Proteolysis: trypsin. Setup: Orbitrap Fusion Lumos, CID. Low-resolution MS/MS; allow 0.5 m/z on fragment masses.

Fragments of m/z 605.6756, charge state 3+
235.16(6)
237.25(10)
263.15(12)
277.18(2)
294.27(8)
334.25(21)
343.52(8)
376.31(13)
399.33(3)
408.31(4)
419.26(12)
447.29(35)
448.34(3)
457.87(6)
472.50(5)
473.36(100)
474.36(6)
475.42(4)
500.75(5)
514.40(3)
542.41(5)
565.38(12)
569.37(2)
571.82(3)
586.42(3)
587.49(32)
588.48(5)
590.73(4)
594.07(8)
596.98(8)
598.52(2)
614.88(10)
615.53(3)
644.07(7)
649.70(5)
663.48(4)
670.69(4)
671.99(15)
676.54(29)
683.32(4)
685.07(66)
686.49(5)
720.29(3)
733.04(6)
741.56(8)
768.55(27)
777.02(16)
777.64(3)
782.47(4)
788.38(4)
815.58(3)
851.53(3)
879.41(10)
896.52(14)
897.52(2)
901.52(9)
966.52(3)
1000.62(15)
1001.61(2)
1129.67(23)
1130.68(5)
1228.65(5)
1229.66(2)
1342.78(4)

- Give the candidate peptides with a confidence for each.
  #1 VYALPEDLVEVNPK(tmt): 0.99

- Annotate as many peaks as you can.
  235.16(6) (a2)
237.25(10) (y2++)
263.15(12) (b2)
277.18(2) (?)
294.27(8) (y3++)
334.25(21) (b3)
343.52(8) (?)
376.31(13) (y1)
399.33(3) (?)
408.31(4) (y5++)
419.26(12) (a4)
447.29(35) (b4)
448.34(3) (b4 M+1)
457.87(6) (y6++)
472.50(5) (?)
473.36(100) (y2)
474.36(6) (y2 M+1)
475.42(4) (?)
500.75(5) (?)
514.40(3) (y7++)
542.41(5) (?)
565.38(12) (b10++)
569.37(2) (y3-H2O)
571.82(3) (y8++)
586.42(3) (?)
587.49(32) (y3)
588.48(5) (y3 M+1)
590.73(4) (?)
594.07(8) (?)
596.98(8) (?)
598.52(2) (?)
614.88(10) (b11++)
615.53(3) (?)
644.07(7) (?)
649.70(5) (?)
663.48(4) (?)
670.69(4) (?)
671.99(15) (b12++)
676.54(29) (?)
683.32(4) (?)
685.07(66) (y10++)
686.49(5) (y4)
720.29(3) (?)
733.04(6) (?)
741.56(8) (y11++)
768.55(27) (?)
777.02(16) (y12++)
777.64(3) (?)
782.47(4) (?)
788.38(4) (b7)
815.58(3) (y5)
851.53(3) (?)
879.41(10) (?)
896.52(14) (y6-H2O)
897.52(2) (y6-H2O M+1)
901.52(9) (b8)
966.52(3) (?)
1000.62(15) (b9)
1001.61(2) (b9 M+1)
1129.67(23) (b10)
1130.68(5) (b10 M+1)
1228.65(5) (b11)
1229.66(2) (b11 M+1)
1342.78(4) (b12)